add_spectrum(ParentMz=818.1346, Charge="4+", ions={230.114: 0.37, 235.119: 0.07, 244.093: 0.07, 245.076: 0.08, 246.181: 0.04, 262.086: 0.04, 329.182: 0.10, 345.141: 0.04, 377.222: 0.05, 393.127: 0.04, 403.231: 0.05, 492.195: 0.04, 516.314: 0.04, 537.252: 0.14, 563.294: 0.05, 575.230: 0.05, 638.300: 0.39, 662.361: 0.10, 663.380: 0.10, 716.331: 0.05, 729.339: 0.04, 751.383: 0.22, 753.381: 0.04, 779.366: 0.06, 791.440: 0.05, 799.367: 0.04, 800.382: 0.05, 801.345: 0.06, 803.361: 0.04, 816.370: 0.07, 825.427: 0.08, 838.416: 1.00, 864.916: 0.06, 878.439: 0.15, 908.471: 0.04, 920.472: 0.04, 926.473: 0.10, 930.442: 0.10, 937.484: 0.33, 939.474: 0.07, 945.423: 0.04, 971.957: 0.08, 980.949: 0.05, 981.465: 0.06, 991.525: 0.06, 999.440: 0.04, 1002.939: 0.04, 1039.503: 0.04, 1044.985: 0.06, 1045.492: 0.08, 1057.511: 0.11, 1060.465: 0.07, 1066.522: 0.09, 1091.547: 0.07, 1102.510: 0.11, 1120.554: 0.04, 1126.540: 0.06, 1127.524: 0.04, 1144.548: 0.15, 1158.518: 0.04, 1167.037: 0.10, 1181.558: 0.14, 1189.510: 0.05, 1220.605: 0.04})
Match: TQVPHVYTMSPTKEEMTQN(deam)EVSITC(cam)MVK
P(correct): 0.95
Mods: deamidation on N19 and carbamidomethylation on C25; Chemical formula: C138H225N35O48S4; Calculated monoisotopic mass: 3268.5124 Da; Error: -1.0 ppm; Bonds covered: 20 of 27; Observed mass: 3268.509 Da; Order taken from the database: T1-Q2, P4-H5, P11-E15, V27-K28
Peak identities: b2 (230.11) | internal PH (235.12) | internal QN(deam) (244.09) | internal N(deam)E (245.08) | y2 (246.18) | internal TC(cam) (262.09) | b3 (329.18) | internal TQN(deam) (345.14) | y3 (377.22) | internal TC(cam)M (393.13) | internal TC(cam)MV (492.20) | y4 (537.25) | b5 (563.29) | y5 (638.30) | b6 (662.36) | internal PTKEEM (716.33) | internal PHVYTM (729.34) | y6 (751.38) | b7 (825.43) | y7 (838.42) | b15++ (864.92) | b8-H2O (908.47) | b8 (926.47) | b16++ (930.44) | y8 (937.48) | b17-H2O++ (971.96) | b17++ (980.95) | b17++ 13C (981.47) | b9-H2O (1039.50) | b18++ (1044.99) | b18++ 13C (1045.49) | b9 (1057.51) | y9 (1066.52) | b19++ (1102.51) | b10-H2O (1126.54) | b10-NH3 (1127.52) | b10 (1144.55) | b20-NH3++ (1158.52) | b20++ (1167.04) | y10 (1181.56)

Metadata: The origin of the sample is Plasmodium berghei anka. Experimental condition: strain: ANKA; extract: immunoprecipitation (on-bead digest). MS used: Q Exactive HF.